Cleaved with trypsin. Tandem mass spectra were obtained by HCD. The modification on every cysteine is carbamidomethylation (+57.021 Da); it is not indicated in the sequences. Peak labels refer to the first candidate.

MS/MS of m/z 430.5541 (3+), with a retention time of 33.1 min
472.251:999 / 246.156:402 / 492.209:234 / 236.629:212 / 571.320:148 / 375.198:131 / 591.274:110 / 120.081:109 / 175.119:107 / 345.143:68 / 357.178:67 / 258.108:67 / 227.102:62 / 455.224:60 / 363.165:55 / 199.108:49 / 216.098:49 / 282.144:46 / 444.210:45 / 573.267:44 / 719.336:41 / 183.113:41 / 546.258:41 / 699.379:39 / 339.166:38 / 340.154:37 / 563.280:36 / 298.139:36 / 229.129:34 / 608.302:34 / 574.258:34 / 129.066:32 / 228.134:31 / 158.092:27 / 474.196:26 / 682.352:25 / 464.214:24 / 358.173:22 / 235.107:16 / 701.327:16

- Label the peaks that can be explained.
  120.081  immonium F
158.092  y1-NH3
175.119  y1
199.108  int. PE-CO
216.098  int. SQ
227.102  int. PE
228.134  int. VQ
229.129  y2-NH3
235.107  b2
236.629  y4(2+)
246.156  y2
258.108  int. QE
298.139  int. PEA
339.166  int. QEV-H2O
345.143  int. SQE
357.178  int. QEV
358.173  y3-NH3
363.165  b3
375.198  y3
444.210  int. SQEV
455.224  y4-NH3
464.214  a4
472.251  y4
474.196  b4-H2O
492.209  b4
563.280  y10-NH3(2+)
571.320  y5
573.267  b5-H2O
591.274  b5
682.352  y6-NH3
699.379  y6
701.327  b6-H2O
719.336  b6

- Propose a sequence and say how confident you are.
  {"FSQEVQVPEAR": "confident"}

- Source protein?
  Ribonucleoside-diphosphate reductase subunit M2 B (RRM2B, Q7LG56), residues 111 to 121.